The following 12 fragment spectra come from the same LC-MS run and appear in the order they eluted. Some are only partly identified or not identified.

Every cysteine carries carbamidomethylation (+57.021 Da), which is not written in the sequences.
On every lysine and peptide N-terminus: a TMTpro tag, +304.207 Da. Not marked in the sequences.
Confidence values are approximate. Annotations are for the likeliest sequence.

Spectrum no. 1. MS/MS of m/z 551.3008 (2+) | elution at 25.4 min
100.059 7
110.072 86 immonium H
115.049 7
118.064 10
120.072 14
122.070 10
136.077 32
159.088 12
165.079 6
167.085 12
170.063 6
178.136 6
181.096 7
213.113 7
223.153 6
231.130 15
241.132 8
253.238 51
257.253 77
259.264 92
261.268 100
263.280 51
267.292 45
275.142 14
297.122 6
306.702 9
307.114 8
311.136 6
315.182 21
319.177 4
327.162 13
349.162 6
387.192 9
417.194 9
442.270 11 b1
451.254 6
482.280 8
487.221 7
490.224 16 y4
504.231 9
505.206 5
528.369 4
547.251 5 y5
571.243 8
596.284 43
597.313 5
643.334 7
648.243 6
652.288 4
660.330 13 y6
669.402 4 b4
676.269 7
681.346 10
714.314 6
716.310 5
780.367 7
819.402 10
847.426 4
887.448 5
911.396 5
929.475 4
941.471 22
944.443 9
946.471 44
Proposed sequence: HLGGEER - moderate
Precursor neutral mass: 1100.587 Da

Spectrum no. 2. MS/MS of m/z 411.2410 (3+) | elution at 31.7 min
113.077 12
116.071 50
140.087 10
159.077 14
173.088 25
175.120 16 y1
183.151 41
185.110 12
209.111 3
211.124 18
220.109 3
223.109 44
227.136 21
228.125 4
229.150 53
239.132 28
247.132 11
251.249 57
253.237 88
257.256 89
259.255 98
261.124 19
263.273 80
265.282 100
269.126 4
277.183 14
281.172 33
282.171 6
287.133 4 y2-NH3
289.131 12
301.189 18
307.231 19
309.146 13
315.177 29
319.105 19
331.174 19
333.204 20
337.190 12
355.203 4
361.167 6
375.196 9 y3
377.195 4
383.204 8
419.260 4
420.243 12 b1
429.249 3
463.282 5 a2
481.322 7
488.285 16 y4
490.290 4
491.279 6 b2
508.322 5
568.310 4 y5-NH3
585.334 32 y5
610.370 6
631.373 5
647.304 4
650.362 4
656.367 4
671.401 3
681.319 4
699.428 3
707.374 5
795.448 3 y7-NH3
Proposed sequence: DARPIAER - high
Bonds covered: 6 of 7
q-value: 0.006
Precursor neutral mass: 1230.701 Da

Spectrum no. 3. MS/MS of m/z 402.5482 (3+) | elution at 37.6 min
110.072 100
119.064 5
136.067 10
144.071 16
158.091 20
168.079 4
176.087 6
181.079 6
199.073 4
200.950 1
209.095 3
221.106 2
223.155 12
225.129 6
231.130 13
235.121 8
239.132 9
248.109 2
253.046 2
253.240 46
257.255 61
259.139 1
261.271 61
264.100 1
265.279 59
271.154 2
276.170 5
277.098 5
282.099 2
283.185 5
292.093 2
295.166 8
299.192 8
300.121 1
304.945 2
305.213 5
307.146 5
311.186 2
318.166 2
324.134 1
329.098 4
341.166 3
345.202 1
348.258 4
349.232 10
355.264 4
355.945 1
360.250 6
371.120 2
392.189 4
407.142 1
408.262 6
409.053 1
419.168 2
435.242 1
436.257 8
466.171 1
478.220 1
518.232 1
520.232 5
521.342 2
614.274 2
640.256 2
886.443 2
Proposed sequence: unidentified
Precursor neutral mass: 1204.623 Da

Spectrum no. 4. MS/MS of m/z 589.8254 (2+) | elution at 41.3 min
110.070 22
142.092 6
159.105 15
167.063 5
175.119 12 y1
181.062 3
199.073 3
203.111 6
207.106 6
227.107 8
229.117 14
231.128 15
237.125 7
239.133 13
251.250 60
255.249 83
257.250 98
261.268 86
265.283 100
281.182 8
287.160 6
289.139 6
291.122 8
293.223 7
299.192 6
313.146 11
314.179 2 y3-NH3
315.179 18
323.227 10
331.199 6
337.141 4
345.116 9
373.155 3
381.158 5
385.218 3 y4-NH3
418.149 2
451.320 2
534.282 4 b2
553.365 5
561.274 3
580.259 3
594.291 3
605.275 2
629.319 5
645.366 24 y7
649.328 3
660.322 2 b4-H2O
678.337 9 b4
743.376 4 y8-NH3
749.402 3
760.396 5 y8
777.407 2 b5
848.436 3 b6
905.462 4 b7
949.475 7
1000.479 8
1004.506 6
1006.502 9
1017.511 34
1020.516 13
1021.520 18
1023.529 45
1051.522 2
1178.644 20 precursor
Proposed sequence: NDGSVAGVR - high
Bonds covered: 7 of 8
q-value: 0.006
Precursor neutral mass: 1177.636 Da

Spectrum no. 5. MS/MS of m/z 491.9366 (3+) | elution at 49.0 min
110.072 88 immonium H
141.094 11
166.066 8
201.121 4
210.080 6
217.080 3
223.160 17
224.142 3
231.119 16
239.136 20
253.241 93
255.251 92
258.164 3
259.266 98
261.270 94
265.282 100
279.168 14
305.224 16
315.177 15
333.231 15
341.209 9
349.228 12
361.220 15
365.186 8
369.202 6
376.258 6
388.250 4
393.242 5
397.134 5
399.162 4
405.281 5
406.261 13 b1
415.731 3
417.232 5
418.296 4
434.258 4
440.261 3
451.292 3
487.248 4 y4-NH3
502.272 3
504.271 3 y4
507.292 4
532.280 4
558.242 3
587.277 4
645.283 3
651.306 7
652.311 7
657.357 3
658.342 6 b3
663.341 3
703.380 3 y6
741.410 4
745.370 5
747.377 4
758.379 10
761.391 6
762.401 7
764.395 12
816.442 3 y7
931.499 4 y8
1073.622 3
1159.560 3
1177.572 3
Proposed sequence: THDIAQSEIR - low
Precursor neutral mass: 1472.788 Da

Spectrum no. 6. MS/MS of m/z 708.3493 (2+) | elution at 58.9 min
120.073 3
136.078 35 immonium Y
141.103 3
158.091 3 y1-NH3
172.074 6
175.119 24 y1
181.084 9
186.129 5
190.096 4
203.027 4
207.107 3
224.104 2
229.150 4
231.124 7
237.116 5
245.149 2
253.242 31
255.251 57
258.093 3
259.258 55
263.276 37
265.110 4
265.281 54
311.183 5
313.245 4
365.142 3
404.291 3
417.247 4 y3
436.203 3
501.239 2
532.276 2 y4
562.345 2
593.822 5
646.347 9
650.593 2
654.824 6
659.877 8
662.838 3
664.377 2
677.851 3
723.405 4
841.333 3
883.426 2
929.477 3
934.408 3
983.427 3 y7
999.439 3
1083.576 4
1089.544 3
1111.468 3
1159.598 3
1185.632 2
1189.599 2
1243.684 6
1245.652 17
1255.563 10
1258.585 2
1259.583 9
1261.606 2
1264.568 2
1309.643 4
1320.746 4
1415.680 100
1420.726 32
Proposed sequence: GAYQCDLER - low
Precursor neutral mass: 1414.684 Da

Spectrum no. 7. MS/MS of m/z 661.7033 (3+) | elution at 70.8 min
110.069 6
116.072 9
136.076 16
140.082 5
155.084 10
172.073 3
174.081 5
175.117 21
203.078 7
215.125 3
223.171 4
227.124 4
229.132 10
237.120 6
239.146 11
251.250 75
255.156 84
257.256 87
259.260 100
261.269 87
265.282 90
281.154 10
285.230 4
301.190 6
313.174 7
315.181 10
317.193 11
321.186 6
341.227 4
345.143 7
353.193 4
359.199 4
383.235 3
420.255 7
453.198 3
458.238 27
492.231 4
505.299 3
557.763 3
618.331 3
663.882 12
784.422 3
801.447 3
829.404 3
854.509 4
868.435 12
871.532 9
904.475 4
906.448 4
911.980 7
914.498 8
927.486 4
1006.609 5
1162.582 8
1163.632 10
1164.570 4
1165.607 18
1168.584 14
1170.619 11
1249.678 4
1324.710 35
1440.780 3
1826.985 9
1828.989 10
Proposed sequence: no peptide assigned
Precursor neutral mass: 1982.088 Da

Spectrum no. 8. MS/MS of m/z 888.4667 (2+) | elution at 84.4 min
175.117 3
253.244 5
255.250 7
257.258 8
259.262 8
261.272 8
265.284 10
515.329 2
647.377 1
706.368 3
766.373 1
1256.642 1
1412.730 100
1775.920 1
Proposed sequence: no confident match
Precursor neutral mass: 1774.919 Da

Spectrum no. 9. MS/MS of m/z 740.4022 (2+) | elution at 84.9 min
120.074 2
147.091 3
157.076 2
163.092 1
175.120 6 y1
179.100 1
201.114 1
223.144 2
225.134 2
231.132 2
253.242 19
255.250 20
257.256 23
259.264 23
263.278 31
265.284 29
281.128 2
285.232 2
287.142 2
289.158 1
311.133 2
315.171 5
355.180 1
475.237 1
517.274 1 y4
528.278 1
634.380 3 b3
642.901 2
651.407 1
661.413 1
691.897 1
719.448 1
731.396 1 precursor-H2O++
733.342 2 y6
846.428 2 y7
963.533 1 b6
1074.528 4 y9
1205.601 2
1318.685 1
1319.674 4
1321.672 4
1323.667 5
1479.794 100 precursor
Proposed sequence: TLDISENEVR - moderate
Precursor neutral mass: 1478.790 Da

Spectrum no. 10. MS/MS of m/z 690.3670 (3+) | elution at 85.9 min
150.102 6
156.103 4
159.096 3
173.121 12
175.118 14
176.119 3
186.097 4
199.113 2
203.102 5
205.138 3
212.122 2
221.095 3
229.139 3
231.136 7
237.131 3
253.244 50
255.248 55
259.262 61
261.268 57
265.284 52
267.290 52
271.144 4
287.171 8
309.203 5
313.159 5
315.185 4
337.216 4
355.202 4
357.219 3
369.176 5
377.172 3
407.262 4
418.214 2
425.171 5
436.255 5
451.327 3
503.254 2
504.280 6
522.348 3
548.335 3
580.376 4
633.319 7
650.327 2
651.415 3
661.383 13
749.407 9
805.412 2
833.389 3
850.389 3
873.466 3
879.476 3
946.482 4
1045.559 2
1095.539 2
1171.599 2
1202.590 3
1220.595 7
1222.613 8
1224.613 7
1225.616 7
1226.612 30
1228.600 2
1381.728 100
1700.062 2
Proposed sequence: no reliable match
Precursor neutral mass: 2068.079 Da

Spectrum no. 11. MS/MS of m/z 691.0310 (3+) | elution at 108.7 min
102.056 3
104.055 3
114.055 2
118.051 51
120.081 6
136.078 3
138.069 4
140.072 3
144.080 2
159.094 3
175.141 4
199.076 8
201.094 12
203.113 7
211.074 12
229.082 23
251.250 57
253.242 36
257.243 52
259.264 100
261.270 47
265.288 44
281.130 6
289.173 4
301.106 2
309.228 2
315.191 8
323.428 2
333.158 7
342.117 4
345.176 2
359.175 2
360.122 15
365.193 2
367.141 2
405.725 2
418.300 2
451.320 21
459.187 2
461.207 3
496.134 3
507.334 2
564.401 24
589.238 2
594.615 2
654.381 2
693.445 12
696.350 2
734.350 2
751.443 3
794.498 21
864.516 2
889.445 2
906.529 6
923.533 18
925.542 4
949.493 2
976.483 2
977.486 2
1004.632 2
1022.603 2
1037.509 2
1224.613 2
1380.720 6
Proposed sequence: unknown
Precursor neutral mass: 2070.071 Da

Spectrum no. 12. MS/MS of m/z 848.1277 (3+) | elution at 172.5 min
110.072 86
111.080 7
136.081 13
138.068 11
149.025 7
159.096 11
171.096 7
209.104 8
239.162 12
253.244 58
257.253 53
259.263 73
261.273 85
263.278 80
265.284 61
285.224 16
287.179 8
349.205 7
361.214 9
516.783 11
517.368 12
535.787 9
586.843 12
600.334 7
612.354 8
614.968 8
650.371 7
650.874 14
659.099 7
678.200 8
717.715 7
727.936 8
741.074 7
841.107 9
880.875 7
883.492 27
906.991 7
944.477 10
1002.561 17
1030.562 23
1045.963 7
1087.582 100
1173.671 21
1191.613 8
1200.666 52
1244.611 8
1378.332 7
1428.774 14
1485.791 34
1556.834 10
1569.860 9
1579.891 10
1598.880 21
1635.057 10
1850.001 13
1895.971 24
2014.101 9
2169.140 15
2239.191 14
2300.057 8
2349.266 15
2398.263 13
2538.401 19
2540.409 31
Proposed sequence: unassigned
Precursor neutral mass: 2541.361 Da

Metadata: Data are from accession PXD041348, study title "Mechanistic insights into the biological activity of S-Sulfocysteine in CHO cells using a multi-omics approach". The sample under study is from Cricetulus griseus. Experimental condition: run type: fraction series; strain: CHO-K1 GS; material: cells; extract: tryptic peptides, high pH reversed-phase fraction; fraction: fraction 1. Digestion enzyme: trypsin. The peptides were measured on timsTOF Pro.